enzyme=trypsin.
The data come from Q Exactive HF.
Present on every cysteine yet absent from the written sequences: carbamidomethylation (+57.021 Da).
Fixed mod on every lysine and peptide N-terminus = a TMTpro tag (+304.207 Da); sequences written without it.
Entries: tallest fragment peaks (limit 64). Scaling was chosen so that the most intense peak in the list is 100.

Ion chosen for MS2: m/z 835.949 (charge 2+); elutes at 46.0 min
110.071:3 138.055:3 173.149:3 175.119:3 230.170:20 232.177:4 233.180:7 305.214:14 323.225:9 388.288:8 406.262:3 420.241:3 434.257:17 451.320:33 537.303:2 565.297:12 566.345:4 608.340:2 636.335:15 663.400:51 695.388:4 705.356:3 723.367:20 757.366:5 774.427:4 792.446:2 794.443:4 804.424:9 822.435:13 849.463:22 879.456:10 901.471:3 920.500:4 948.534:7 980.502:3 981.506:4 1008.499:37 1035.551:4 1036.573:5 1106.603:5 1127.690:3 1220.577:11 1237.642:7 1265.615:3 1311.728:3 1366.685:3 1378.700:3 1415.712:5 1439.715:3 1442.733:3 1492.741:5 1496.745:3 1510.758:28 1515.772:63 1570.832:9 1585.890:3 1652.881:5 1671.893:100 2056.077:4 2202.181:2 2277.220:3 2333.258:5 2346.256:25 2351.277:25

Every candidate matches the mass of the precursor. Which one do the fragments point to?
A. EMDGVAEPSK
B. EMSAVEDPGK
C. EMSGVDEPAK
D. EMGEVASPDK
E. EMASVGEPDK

E.

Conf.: 0.99
Assigned peaks: 451.320 -> y1, 566.345 -> y2, 663.400 -> y3, 792.446 -> y4, 849.463 -> y5, 948.534 -> y6, 1106.603 -> y8, 1237.642 -> y9, 434.257 -> b1, 565.297 -> b2, 636.335 -> b3, 723.367 -> b4, 822.435 -> b5, 879.456 -> b6, 1008.499 -> b7, 1220.577 -> b9, 774.427 -> y4-H2O, 705.356 -> b4-H2O, 804.424 -> b5-H2O, 406.262 -> a1, 537.303 -> a2, 608.340 -> a3, 794.443 -> a5, 980.502 -> a7, 305.214 -> whole tag